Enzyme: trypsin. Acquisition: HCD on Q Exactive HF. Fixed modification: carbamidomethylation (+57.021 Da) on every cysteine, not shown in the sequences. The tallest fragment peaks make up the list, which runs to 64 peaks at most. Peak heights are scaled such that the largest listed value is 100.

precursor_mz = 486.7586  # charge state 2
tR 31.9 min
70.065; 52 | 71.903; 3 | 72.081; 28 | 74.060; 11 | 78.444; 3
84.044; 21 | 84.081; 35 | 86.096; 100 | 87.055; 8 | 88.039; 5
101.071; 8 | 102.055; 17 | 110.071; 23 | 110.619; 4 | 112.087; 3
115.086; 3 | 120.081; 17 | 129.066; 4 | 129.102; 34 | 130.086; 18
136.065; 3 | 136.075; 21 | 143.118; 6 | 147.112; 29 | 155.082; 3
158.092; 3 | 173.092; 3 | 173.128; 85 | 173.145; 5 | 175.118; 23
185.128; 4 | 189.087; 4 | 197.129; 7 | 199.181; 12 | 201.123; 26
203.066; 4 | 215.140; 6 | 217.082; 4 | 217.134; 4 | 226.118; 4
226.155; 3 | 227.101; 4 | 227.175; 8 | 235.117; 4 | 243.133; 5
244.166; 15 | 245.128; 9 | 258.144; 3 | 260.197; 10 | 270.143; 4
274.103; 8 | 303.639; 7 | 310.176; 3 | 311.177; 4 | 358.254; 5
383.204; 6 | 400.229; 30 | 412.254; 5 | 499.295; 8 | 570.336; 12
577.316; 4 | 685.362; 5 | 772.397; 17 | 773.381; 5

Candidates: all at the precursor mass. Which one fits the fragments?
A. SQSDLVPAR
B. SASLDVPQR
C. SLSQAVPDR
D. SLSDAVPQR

Pick D, SLSDAVPQR. In terms of matched b and y ions, the counts are 1 for A, 3 for B, 4 for C and 7 for D.

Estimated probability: 0.99
Labelled peaks:
- 175.118: y1
- 400.229: y3
- 499.295: y4
- 570.336: y5
- 685.362: y6
- 772.397: y7
- 201.123: b2
- 158.092: y1-NH3
- 383.204: y3-NH3
- 270.143: b3-H2O
- 173.128: a2
- 197.129: internal VP
- 203.066: internal SD
- 226.118: internal PQ
- 274.103: internal SDA
- 70.065: P immonium
- 72.081: V immonium
- 84.044: Q-NH3 immonium
- 86.096: L/I immonium
- 88.039: D immonium
- 101.071: Q immonium
- 112.087: R-NH3 immonium